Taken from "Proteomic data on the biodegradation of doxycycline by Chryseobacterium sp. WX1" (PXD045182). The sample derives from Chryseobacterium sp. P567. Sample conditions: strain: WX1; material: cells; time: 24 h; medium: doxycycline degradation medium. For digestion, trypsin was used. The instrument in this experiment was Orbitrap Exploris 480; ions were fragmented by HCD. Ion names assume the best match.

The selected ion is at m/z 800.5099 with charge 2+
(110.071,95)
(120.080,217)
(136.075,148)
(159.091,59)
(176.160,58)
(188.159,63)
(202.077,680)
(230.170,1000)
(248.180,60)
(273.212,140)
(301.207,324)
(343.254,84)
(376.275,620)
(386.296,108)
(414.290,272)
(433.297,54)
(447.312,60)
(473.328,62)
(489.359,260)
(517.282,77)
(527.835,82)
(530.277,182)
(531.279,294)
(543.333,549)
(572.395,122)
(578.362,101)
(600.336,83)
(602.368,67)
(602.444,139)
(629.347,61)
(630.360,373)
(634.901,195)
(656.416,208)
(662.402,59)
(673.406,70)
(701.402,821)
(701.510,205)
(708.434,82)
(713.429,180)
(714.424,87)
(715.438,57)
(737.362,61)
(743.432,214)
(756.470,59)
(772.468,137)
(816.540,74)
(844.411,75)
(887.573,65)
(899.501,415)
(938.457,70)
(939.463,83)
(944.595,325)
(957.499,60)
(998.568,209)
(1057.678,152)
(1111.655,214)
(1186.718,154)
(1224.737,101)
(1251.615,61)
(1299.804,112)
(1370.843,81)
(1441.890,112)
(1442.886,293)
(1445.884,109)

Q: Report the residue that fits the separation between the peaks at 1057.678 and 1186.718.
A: Difference 129.040, in line with glutamate (E) (residue mass 129.043).

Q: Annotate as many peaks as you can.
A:
376.28  y1 +K[+229.1629]
489.36  y2 +L
602.44  y3 +I
701.51  y4 +V
816.54  y5 +D
887.57  y6 +A
944.60  y7 +G
1057.68  y8 +I
1186.72  y9 +E
1299.80  y10 +I
301.21  b1 +[+229.1629]-A
414.29  b2 +I
543.33  b3 +E
656.42  b4 +I
899.50  b7 +GAD
998.57  b8 +V
1111.66  b9 +I
1224.74  b10 +L
273.21  a1
386.30  a2
230.17  whole tag

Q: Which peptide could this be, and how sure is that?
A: {"[+229.1629]-AIEIGADVILK[+229.1629]": "99%"}